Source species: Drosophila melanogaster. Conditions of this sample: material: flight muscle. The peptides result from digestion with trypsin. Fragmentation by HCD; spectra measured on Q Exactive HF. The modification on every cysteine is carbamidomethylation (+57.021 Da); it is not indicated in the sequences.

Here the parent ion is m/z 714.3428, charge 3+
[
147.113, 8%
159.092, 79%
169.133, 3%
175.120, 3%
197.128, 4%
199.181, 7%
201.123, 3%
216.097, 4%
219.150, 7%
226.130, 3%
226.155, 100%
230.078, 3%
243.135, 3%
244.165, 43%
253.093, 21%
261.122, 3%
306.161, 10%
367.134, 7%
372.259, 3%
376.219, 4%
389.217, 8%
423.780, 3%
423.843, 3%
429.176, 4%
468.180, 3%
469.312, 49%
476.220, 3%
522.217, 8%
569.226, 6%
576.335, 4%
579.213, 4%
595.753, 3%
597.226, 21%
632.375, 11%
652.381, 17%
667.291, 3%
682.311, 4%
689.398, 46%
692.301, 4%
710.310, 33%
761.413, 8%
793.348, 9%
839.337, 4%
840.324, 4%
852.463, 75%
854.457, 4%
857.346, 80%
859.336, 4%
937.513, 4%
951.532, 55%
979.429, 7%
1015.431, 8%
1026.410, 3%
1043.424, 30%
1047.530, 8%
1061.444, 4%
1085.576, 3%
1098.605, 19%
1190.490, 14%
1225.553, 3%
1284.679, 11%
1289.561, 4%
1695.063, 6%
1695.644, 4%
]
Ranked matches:
* DHNTELM(+15.99)WFVYGYPKPK	99%
Mods: oxidation on M7 | Elemental formula: C101H141N23O27S | Monoisotopic mass: 2140.0088 Da | Error: -1.0 ppm | Intensity explained: 85% | Backbone bonds with an ion: 15 of 16 | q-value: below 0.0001 | Protein match: Protein Obscurin (Obsc, A8DYP0) | Order not shown by the fragments: D1-H2
Fragment annotation: y1 147.113; imm(W) 159.092; int(NT) 216.097; y2-18 226.155; int(EL) 243.135; y2 244.165; b2 253.093; int(YP) 261.122; b3 367.134; y3 372.259; int(YPK) 389.217; b7^2 429.176; b4 468.180; y4 469.312; b8^2 522.217; b5-18 579.213; b9^2 595.753; b5 597.226; y5 632.375; a6 682.311; y6 689.398; b6-18 692.301; b6 710.310; b7-64 793.348; b7-18 839.337; b7-17 840.324; y7 852.463; b7 857.346; y8 951.532; b8-64 979.429; a8 1015.431; b8 1043.424; y9 1098.605; b9 1190.490; y10 1284.679; b10 1289.561